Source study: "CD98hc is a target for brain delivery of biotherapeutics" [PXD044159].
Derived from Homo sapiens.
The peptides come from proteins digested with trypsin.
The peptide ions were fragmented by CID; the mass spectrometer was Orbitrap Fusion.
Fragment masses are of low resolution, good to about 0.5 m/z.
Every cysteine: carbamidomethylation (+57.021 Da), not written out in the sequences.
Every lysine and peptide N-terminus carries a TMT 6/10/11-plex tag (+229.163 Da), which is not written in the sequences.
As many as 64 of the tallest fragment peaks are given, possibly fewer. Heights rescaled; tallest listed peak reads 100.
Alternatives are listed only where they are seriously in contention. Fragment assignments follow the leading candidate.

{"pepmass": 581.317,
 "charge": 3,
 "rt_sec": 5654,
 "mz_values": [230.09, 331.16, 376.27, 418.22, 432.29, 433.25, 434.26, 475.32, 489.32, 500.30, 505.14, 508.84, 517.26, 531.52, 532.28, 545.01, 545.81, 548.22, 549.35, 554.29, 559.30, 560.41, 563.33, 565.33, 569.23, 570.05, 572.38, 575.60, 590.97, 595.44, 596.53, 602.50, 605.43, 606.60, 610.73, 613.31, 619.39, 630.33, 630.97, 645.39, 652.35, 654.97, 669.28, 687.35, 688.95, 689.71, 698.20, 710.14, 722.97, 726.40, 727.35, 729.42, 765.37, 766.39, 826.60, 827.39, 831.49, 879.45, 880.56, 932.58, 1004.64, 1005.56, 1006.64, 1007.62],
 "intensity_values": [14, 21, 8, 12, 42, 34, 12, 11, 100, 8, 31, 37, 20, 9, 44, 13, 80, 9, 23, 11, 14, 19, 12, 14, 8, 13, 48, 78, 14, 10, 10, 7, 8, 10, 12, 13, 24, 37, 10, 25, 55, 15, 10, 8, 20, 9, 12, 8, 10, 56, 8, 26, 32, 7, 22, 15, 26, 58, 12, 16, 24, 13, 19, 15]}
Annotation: 505.14 [y(4)]; 652.35 [y(5)]; 765.37 [y(6)]; 879.45 [y(7)]; 508.84 [y(8)^2]; 565.33 [y(9)^2]; 613.31 [b(4)]; 726.40 [b(5)]; 432.29 [b(6)^2]; 489.32 [b(7)^2]; 545.81 [b(8)^2]; 619.39 [b(9)^2]; 654.97 [b(10)^2]; 575.60 [parent-18^3]; 727.35 [b(5) isotope]; 766.39 [y(6) isotope]; 880.56 [y(7) isotope]
Candidate: QAPSLHNLFAVCR
Conf.: 0.99
Calculated mass: 1740.9296 Da | Bonds covered: 7 of 12 | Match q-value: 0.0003